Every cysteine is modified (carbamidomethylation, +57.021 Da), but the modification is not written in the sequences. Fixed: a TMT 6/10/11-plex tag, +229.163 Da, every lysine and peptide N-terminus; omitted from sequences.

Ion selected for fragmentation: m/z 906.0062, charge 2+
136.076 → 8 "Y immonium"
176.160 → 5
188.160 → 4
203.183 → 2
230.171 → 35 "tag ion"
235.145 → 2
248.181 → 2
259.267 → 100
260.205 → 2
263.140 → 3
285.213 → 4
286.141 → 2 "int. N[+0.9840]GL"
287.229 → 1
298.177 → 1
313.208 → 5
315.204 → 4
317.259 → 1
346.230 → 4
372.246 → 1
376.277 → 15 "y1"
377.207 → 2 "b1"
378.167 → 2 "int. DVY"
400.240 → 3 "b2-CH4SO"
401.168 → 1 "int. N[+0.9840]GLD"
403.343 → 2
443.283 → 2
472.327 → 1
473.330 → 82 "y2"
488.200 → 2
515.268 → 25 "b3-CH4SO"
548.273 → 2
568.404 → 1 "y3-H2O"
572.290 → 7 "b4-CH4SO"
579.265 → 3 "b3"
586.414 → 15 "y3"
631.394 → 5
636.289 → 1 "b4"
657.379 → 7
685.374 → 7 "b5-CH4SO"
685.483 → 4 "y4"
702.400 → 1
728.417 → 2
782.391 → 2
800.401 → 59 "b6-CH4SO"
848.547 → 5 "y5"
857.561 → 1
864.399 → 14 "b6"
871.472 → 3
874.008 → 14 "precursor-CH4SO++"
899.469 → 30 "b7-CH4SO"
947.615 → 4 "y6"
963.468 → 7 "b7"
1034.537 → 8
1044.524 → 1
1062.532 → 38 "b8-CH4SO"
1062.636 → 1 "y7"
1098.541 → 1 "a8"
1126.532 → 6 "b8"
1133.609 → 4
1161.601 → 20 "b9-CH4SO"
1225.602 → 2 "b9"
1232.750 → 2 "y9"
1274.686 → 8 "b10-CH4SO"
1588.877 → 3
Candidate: M[+15.9949]SN[+0.9840]GLDVYVLPK (95%)
Calculated mass: 1809.9952 Da | Precursor error: +1.5 ppm | Share of listed intensity explained: 70% | From protein: Uncharacterized zinc protease YmfH (ymfH, O31766) | Residues: 19-30 | Residues the ladder does not order: S2-N3

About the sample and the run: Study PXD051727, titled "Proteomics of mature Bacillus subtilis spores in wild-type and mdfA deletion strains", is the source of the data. The material is from Bacillus subtilis PY79. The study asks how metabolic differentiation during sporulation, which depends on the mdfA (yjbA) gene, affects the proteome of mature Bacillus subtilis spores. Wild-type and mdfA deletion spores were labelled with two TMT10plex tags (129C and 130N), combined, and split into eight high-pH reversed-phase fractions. The sample: strain: PY79; material: mature spores; extract: high pH reversed-phase peptide fraction; fraction: 4. Digested with trypsin. Spectra were acquired on Orbitrap Fusion.